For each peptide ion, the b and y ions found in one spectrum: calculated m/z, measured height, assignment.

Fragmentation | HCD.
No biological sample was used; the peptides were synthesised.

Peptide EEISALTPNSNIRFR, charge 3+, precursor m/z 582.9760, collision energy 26
[175.119] 1 <y1>
[259.092] 19 <b2>
[322.187] 1 <y2>
[372.177] 3 <b3>
[396.727] 1 <y6^2>
[453.749] 1 <y7^2>
[459.209] 1 <b4>
[502.275] 26 <y8^2>
[530.246] 1 <b5>
[552.799] 41 <y9^2>
[609.341] 55 <y10^2>
[643.330] 1 <b6>
[644.860] 40 <y11^2>
[688.376] 100 <y12^2>
[705.415] 1 <y5>
[744.377] 1 <b7>
[744.918] 36 <y13^2>
[809.439] 1 <y14^2>
[1003.543] 1 <y8>

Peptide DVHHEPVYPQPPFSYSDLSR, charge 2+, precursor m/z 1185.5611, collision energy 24
[175.119] 4 <y1>
[352.162] 13 <b3>
[375.235] 15 <y3>
[489.220] 24 <b4>
[618.263] 100 <b5>
[814.384] 11 <b7>
[876.933] 5 <y15^2>
[977.448] 37 <b8>
[1009.984] 15 <y17^2>
[1078.513] 23 <y18^2>
[1128.048] 22 <y19^2>
[1168.563] 33 <y10>
[1202.559] 16 <b10>
[1393.675] 34 <y12>
[1556.738] 7 <y13>
[1752.859] 52 <y15>
[1881.902] 11 <y16>

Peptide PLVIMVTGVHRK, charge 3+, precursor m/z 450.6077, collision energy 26
[147.113] 12 <y1>
[211.144] 42 <b2>
[298.685] 3 <y5^2>
[303.214] 3 <y2>
[310.213] 15 <b3>
[349.209] 18 <y6^2>
[398.743] 9 <y7^2>
[423.297] 9 <b4>
[440.273] 11 <y3>
[464.263] 20 <y8^2>
[520.805] 45 <y9^2>
[524.305] 3 <b10^2>
[554.337] 14 <b5>
[570.340] 100 <y10^2>
[596.363] 22 <y5>
[626.882] 48 <y11^2>
[697.410] 25 <y6>
[796.479] 9 <y7>
[927.519] 8 <y8>

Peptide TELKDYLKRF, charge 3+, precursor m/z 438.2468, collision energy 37
[166.086] 9 <y1>
[231.098] 21 <b2>
[282.187] 2 <y4^2>
[322.187] 14 <y2>
[363.719] 8 <y5^2>
[421.232] 5 <y6^2>
[450.282] 54 <y3>
[485.279] 23 <y7^2>
[541.821] 9 <y8^2>
[563.366] 37 <y4>
[587.304] 4 <b5>
[606.343] 2 <y9^2>
[726.430] 54 <y5>
[841.457] 100 <y6>
[969.552] 18 <y7>

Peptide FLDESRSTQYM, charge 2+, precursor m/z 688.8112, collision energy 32
[150.058] 17 <y1>
[261.160] 23 <b2>
[313.122] 31 <y2>
[376.187] 14 <b3>
[872.393] 19 <y7>
[936.442] 14 <b8>
[1001.436] 22 <y8>
[1064.501] 57 <b9>
[1116.463] 100 <y9>
[1227.564] 7 <b10>
[1229.547] 16 <y10>

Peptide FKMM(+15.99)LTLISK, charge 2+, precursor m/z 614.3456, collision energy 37
[147.113] 68 <y1>
[234.145] 100 <y2>
[276.171] 31 <b2>
[347.229] 23 <y3>
[407.211] 18 <b3>
[460.313] 9 <y4>
[540.811] 22 <y9^2>
[561.361] 18 <y5>
[674.445] 10 <y6>
[821.480] 18 <y7>
[952.521] 29 <y8>

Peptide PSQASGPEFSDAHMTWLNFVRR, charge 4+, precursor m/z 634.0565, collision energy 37
[175.119] 100 <y1>
[185.092] 31 <b2>
[313.151] 20 <b3>
[384.188] 16 <b4>
[453.908] 13 <y10^3>
[528.241] 16 <b6>
[546.309] 13 <y8^2>
[611.829] 47 <y9^2>
[680.359] 30 <y10^2>
[688.335] 11 <y17^3>
[715.877] 88 <y11^2>
[773.391] 26 <y12^2>
[816.907] 75 <y13^2>
[890.441] 76 <y14^2>
[954.962] 29 <y15^2>
[1003.489] 24 <y16^2>
[1031.999] 19 <y17^2>
[1111.034] 11 <y19^2>

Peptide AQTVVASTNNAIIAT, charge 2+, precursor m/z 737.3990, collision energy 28
[120.066] 34 <y1>
[191.103] 65 <y2>
[200.103] 85 <b2>
[301.151] 54 <b3>
[304.187] 29 <y3>
[400.219] 53 <b4>
[499.287] 35 <b5>
[570.325] 34 <b6>
[657.357] 9 <b7>
[904.473] 8 <y9>
[986.490] 13 <b10>
[1057.527] 100 <b11>
[1170.611] 53 <b12>

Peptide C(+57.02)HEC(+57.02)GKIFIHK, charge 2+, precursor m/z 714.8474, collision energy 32
[147.113] 14 <y1>
[284.172] 64 <y2>
[298.097] 100 <b2>
[397.256] 14 <y3>
[427.139] 44 <b3>
[634.832] 21 <y10^2>
[641.795] 33 <b10^2>
[1002.555] 25 <y8>
[1032.439] 12 <b8>
[1131.598] 34 <y9>
[1145.523] 24 <b9>

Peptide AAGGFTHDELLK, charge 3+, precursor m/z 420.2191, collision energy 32
[143.081] 65 <b2>
[147.113] 100 <y1>
[200.103] 3 <b3>
[257.124] 1 <b4>
[260.197] 38 <y2>
[373.281] 12 <y3>
[377.708] 31 <y6^2>
[428.232] 36 <y7^2>
[500.230] 8 <b10^2>
[501.766] 12 <y8^2>
[530.277] 15 <y9^2>
[558.788] 45 <y10^2>
[594.306] 12 <y11^2>
[617.350] 28 <y5>
[754.409] 35 <y6>
[757.326] 1 <b8>
[855.457] 25 <y7>
[886.369] 1 <b9>
[1002.525] 2 <y8>
[1059.547] 1 <y9>
[1116.568] 1 <y10>

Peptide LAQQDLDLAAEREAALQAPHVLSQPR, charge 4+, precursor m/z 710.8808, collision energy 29
[175.119] 13 <y1>
[185.128] 36 <b2>
[244.135] 5 <y4^2>
[272.172] 14 <y2>
[313.187] 20 <b3>
[400.230] 4 <y3>
[418.741] 9 <y7^2>
[441.246] 7 <b4>
[467.267] 37 <y8^2>
[487.262] 10 <y4>
[502.785] 15 <y9^2>
[556.273] 7 <b5>
[600.346] 18 <y5>
[601.327] 9 <y16^3>
[625.006] 19 <y17^3>
[648.685] 26 <y18^3>
[686.380] 41 <y19^3>
[724.722] 57 <y20^3>
[727.368] 6 <b13^2>
[762.417] 42 <y21^3>
[784.384] 6 <b7>
[798.405] 13 <b15^2>
[800.759] 75 <y22^3>
[843.445] 100 <y23^3>
[886.132] 25 <y24^3>
[909.811] 14 <y25^3>
[933.526] 25 <y8>
[1004.564] 8 <y9>

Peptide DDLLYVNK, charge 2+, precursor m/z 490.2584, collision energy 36
[147.113] 16 <y1>
[231.061] 52 <b2>
[261.156] 100 <y2>
[344.145] 25 <b3>
[360.224] 42 <y3>
[457.229] 2 <b4>
[523.287] 56 <y4>
[636.372] 32 <y5>
[749.456] 7 <y6>
[864.483] 1 <y7>